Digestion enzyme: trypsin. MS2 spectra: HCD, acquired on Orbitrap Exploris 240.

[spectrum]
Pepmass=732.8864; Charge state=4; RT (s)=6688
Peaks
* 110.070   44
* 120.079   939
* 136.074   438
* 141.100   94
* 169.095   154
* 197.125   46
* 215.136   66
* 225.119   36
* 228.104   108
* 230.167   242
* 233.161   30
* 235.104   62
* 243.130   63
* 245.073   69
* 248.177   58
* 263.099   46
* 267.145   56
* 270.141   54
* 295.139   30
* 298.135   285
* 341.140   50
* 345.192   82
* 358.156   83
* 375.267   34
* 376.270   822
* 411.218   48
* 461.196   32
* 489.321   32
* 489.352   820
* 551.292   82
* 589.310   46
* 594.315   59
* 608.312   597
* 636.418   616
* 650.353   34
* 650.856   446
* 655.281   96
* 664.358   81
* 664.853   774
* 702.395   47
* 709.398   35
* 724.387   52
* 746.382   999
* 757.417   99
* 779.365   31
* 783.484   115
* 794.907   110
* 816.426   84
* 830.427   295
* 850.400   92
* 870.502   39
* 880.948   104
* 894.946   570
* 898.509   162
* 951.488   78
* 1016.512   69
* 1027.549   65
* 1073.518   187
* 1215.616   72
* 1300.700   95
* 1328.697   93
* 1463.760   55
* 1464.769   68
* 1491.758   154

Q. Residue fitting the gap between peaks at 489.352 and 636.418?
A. Measured gap 147.066 versus residue mass 147.068: a match to phenylalanine (F).

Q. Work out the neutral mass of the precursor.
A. 2927.516 Da. Working: subtract the proton mass 1.00728 from the m/z, then multiply by 4.

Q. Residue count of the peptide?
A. 21 amino acid residues.

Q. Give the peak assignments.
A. 376.270 (y1 +K(+229.16)) | 489.352 (y2 +L) | 636.418 (y3 +F) | 783.484 (y4 +F) | 898.509 (y5 +D) | 1027.549 (y6 +E) | 345.192 (b1 +(+229.16)-D) | 589.310 (b3 +MI) | 702.395 (b4 +I) | 551.292 (b8 2+) | 1215.616 (b9 +N) | 608.312 (b9 2+) | 1328.697 (b10 +I) | 664.853 (b10 2+) | 1491.758 (b11 +Y) | 746.382 (b11 2+) | 794.907 (b12 2+ +P) | 830.427 (b13 2+ +A) | 894.946 (b14 2+ +E) | 951.488 (b15 2+ +L) | 1073.518 (b17 2+ +ED) | 1300.700 (a10) | 1463.760 (a11) | 141.100 (int PA-CO) | 169.095 (int PA) | 215.136 (int EL-CO) | 225.119 (int EL-H2O) | 235.104 (int DF-CO) | 243.130 (int EL) | 245.073 (int ED) | 263.099 (int DF) | 267.145 (int FF-CO) | 295.139 (int FF) | 298.135 (int PAE) | 358.156 (int LED) | 411.218 (int PAEL) | 461.196 (int YPAE) | 655.281 (int PAELED) | 120.079 (immonium F) | 136.074 (immonium Y) | 230.167 (intact tag) | 1464.769 (a11 13C)

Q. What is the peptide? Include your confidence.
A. (+229.16)-DMIIRGGENIYPAELEDFFLK(+229.16)
Confidence: confident, 99%

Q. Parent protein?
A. Medium-chain acyl-CoA ligase ACSF2, mitochondrial (Acsf2, Q8VCW8), residues 511 to 531.

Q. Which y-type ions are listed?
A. y1, y2, y3, y4, y5 and y6.

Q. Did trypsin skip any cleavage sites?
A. Count: 1. Location: after R5.

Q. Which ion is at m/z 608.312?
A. Peak at m/z 608.312, assigned b9 2+: the first 9 residues (DMIIRGGEN), charge 2+.